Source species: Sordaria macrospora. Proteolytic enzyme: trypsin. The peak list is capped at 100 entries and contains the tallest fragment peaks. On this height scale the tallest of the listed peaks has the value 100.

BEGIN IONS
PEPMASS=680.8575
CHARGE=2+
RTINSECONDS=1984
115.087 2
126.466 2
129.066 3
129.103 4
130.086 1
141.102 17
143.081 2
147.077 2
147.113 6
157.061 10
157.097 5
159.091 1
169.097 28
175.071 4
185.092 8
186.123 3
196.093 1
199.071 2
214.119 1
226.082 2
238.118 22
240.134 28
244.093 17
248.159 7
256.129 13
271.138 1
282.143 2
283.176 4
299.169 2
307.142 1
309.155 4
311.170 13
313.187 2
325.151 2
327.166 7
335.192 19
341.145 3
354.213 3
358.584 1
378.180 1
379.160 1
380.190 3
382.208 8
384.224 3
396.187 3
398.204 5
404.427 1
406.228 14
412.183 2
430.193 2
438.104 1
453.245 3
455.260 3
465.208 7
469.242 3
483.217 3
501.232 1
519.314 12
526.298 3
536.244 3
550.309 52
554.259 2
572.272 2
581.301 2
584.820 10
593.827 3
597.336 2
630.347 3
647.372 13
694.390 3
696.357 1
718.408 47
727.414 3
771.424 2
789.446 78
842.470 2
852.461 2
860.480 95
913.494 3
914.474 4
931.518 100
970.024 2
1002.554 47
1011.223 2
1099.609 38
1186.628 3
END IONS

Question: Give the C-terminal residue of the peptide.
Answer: Lysine [K].

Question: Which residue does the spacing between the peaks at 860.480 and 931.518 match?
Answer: Difference 71.038, in line with alanine (A) (residue mass 71.037).

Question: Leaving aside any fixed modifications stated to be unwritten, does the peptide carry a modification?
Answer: No, there is none to report.

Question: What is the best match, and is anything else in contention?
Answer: SSSPAAAAAQLASTK (confident)

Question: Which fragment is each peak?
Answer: 115.087 -> AA-CO internal | 129.103 -> y(1)-H2O | 130.086 -> y(1)-NH3 | 141.102 -> PA-CO internal | 143.081 -> AA internal | 147.077 -> a(2) | 147.113 -> y(1) | 157.061 -> b(2)-H2O | 157.097 -> SP-CO internal | 169.097 -> PA internal | 175.071 -> b(2) | 185.092 -> SP internal | 214.119 -> AAA internal | 238.118 -> SPA-H2O internal | 240.134 -> PAA internal | 244.093 -> b(3)-H2O | 248.159 -> y(2) | 256.129 -> SPA internal | 271.138 -> AAQ internal | 311.170 -> PAAA internal | 313.187 -> AQL internal | 327.166 -> SPAA internal | 335.192 -> y(3) | 341.145 -> b(4)-H2O | 382.208 -> PAAAA internal | 384.224 -> AAQL internal | 406.228 -> y(4) | 412.183 -> b(5)-H2O | 430.193 -> b(5) | 453.245 -> PAAAAA internal | 483.217 -> b(6)-H2O | 501.232 -> b(6) | 519.314 -> y(5) | 550.309 -> y(12)^2 | 554.259 -> b(7)-H2O | 572.272 -> b(7) | 584.820 -> y(13)-H2O^2 | 593.827 -> y(13)^2 | 630.347 -> y(6)-NH3 | 647.372 -> y(6) | 718.408 -> y(7) | 771.424 -> y(8)-H2O | 789.446 -> y(8) | 842.470 -> y(9)-H2O | 860.480 -> y(9) | 931.518 -> y(10) | 1002.554 -> y(11) | 1099.609 -> y(12) | 1186.628 -> y(13)

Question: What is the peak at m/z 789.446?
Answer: Peak m/z 789.446 -> y(8): the last 8 residues (AAQLASTK), charge 1+.